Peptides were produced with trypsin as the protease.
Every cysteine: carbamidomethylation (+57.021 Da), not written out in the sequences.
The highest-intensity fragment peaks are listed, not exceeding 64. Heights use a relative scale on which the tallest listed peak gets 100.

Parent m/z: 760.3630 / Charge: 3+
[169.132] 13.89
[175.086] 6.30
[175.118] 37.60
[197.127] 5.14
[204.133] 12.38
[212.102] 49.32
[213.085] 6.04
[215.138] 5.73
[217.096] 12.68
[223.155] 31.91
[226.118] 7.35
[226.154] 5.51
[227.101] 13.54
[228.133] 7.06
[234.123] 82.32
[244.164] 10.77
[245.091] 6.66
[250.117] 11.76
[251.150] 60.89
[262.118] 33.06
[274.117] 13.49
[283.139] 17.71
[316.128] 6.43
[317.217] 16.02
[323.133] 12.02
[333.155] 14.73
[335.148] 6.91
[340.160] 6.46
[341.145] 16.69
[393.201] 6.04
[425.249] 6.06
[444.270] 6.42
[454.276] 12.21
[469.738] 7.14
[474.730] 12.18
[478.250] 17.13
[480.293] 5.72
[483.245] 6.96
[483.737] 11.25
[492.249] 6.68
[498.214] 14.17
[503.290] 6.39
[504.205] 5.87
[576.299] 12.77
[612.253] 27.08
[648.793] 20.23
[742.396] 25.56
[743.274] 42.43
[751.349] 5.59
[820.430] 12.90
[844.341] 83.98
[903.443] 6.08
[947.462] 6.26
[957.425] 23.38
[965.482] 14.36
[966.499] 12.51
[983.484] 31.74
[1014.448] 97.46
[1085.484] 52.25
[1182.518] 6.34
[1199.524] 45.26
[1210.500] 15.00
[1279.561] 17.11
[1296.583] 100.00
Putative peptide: HLKTPENYPNAGLTMNYCR - confident
Modified residues: only the fixed ones
Formula: C98H151N29O30S2
Monoisotopic mass: 2278.0623 Da
Mass error: +2.1 ppm
Share of listed intensity explained: 64%
Backbone bonds with an ion: 13 of 18
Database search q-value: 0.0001
Order not fixed by the main ion series: H1-L2, K3-T4, P5-N7, T14-M15
Identified fragments: y_1 (175.118), y_2 (335.148), y_3 (498.214), y_4 (612.253), y_6 (844.341), y_7 (957.425), y_8 (1014.448), y_9 (1085.484), y_10 (1199.524), y_11 (1296.583), y_11²⁺ (648.793), b_2 (251.150), b_4 (480.293), b_7 (820.430), b_8 (983.484), b_8²⁺ (492.249), y_11-NH3 (1279.561), b_8-H2O (965.482), b_8-H2O²⁺ (483.245), b_8-NH3²⁺ (483.737), a_2 (223.155), LT-H2O internal (197.127), PN internal (212.102), LT internal (215.138), PE internal (227.101), PNA internal (283.139), PEN-H2O internal (323.133), PNAG internal (340.160), PEN internal (341.145), PENY internal (504.205)